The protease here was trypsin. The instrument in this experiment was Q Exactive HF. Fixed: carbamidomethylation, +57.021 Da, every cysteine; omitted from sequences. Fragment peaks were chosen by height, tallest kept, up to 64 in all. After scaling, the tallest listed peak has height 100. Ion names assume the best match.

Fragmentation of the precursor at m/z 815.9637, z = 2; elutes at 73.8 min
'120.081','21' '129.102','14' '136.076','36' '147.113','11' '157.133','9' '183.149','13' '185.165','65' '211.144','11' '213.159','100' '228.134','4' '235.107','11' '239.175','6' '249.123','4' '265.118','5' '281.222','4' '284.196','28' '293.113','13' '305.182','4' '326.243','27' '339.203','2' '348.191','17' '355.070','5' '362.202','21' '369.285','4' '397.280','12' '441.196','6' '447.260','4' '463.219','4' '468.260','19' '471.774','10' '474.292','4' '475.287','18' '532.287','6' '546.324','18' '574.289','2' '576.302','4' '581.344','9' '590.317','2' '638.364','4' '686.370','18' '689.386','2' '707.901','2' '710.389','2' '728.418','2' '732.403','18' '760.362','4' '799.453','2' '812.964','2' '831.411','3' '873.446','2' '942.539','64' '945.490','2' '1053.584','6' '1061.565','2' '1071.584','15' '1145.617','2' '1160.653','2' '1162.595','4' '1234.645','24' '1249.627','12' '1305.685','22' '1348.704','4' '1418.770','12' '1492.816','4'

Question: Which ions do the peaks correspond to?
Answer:
147.113: y1 +K
305.182: y3 +TG
362.202: y4 +G
475.287: y5 +I
546.324: y6 +A
732.403: y7 +W
942.539: y9 +PI
471.774: y9++
1071.584: y10 +E
1234.645: y11 +Y
1305.685: y12 +A
1418.770: y13 +I
213.159: b2 +IV
326.243: b3 +I
397.280: b4 +A
689.386: b6 +YE
129.102: y1-H2O
185.165: a2
369.285: a4
183.149: int. PI-CO
211.144: int. PI
235.107: int. AY
265.118: int. YE-CO
284.196: int. VIA
293.113: int. YE
348.191: int. IAY
447.260: int. VIAY
468.260: int. PIWA
581.344: int. PIWAI
638.364: int. PIWAIG
136.076: Y immonium

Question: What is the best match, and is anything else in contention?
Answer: IVIAYEPIWAIGTGK
How sure: almost certain, 99%

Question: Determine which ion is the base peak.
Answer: The ion b2 accounts for m/z 213.159: the first 2 residues (IV), charge 1+.

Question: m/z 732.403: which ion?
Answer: m/z 732.403 represents y7, namely the last 7 residues (WAIGTGK), charge 1+.